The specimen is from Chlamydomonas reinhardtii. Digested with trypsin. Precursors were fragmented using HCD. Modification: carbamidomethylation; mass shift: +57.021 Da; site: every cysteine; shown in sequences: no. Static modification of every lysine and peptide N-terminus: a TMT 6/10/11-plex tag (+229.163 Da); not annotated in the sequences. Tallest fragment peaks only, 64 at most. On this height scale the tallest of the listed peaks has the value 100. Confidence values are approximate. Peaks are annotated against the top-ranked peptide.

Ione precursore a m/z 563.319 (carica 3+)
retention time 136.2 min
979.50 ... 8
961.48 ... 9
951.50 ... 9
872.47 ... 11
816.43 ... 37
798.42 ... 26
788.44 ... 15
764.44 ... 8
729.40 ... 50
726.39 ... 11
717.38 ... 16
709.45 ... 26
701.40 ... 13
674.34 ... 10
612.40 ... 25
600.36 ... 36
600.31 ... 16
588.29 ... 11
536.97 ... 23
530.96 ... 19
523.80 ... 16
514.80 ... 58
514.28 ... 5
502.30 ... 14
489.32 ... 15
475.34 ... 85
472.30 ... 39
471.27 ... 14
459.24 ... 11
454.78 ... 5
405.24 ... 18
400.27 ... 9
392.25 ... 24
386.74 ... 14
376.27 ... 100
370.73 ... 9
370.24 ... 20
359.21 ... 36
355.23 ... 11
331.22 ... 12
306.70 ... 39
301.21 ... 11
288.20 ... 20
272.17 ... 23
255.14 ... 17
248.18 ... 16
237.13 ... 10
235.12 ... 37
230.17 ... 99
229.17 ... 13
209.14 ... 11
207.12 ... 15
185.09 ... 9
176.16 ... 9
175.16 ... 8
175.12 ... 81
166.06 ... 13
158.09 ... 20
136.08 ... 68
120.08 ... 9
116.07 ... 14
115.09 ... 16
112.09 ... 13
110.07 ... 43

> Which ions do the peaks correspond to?
* 376.27 = y1 +K
* 475.34 = y2 +V
* 612.40 = y3 +H
* 306.70 = y3++
* 709.45 = y4 +P
* 355.23 = y4++
* 359.21 = b1 +E
* 472.30 = b2 +L
* 600.36 = b3 +Q
* 729.40 = b4 +E
* 816.43 = b5 +S
* 979.50 = b6 +Y
* 471.27 = y6-H2O++
* 798.42 = b5-H2O
* 961.48 = b6-H2O
* 331.22 = a1
* 701.40 = a4
* 788.44 = a5
* 951.50 = a6
* 207.12 = PH-CO internal
* 209.14 = HV-CO internal
* 235.12 = PH internal
* 237.13 = HV internal
* 110.07 = Imm-H
* 136.08 = Imm-Y
* 230.17 = intact tag

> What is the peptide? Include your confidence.
ELQESYPHVK - 0.99

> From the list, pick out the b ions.
b1, b2, b3, b4, b5 and b6.

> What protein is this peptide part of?
Uncharacterized protein (CHLRE_05g233050v5, A8JG73), residues 90 to 99.